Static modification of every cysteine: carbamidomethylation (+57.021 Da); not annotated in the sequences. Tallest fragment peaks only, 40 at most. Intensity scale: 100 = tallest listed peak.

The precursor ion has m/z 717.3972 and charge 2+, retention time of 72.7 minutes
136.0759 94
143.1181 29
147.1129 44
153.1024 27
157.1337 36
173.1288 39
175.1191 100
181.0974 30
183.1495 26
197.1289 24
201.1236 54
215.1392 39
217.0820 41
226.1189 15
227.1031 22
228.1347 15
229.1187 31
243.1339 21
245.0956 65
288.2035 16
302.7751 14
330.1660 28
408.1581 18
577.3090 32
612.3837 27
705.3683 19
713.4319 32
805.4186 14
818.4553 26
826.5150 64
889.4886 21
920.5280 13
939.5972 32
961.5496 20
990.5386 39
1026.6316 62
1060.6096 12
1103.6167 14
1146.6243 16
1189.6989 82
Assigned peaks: 175.1191 is y1, 288.2035 is y2, 612.3837 is y5, 713.4319 is y6, 826.5150 is y7, 939.5972 is y8, 1026.6316 is y9, 1189.6989 is y10, 245.0956 is b2, 408.1581 is b3, 181.0974 is b2-CH4SO, 173.1288 is SI-CO internal, 197.1289 is IT-H2O internal, 201.1236 is SI internal, 215.1392 is IT internal, 228.1347 is NI internal, 136.0759 is Y immonium
ID: PM[Oxidation]YSIITPNILR (65%); alternatively P[Oxidation]MYSIITPNILR (30%)
Same sequence; the site is what is uncertain.
Source protein: Complement C3 (C3, P01024); Position in protein: 24-35; Measured neutral mass: 1432.780 Da

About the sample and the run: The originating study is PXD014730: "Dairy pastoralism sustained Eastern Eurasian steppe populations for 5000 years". Taxonomy: Homo sapiens. Experimental condition: material: dental calculus; extract: demineralized, SP3 protein extraction. Digestion enzyme: trypsin. MS used: Q Exactive.